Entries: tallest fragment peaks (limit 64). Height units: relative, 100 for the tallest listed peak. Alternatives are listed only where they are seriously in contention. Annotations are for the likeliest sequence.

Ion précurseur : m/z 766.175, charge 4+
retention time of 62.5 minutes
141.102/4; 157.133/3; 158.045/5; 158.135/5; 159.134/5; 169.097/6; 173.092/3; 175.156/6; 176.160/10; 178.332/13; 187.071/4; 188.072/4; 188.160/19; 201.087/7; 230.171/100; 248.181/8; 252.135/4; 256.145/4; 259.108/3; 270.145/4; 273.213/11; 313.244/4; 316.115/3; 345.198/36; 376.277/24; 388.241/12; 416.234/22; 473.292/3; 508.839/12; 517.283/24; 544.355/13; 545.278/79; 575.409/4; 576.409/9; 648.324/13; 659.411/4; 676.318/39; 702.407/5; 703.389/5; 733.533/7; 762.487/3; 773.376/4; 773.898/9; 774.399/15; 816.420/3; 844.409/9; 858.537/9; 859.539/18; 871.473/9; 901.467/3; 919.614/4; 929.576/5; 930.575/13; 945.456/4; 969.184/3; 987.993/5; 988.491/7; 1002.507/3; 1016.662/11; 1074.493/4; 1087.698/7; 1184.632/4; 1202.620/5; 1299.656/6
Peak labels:
376.277,y1
733.533,y2
919.614,y3
1016.662,y4
508.839,y4++
1087.698,y5
544.355,y5++
345.198,b1
416.234,b2
545.278,b3
676.318,b4
773.376,b5
844.409,b6
945.456,b7
1074.493,b8
773.898,b10++
987.993,b14++
388.241,a2
517.283,a3
648.324,a4
141.102,internal PA-CO
169.097,internal PA
173.092,internal AT
187.071,internal DA
201.087,internal AE
252.135,internal PAT-H2O
270.145,internal PAT
316.115,internal AED
473.292,internal K[TMT6plex]D
871.473,internal PATEK[TMT6plex]D
230.171,whole tag
774.399,b10++ isotope
988.491,b14++ isotope
Matches:
1. [TMT6plex]-DAEMPATEK[TMT6plex]DLAEDAPWK[TMT6plex]K[TMT6plex] (0.99)
Mods: a TMT 6/10/11-plex tag on the N-terminus, a TMT 6/10/11-plex tag on K9, a TMT 6/10/11-plex tag on K18 and a TMT 6/10/11-plex tag on K19 | Chemical formula: C125[13C]16H225N27[15N]4O41S | Monoisotopic mass: 3060.6613 Da | Bond coverage: 14 of 18 | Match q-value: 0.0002 | Species: Homo sapiens | Order not shown by the fragments: K9-D10, L11-D14

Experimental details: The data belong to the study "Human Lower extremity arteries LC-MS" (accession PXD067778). Species sampled: Homo sapiens. Conditions of this sample: material: lower extremity artery. The digestion used trypsin. Data were collected with HCD fragmentation on TripleTOF 5600.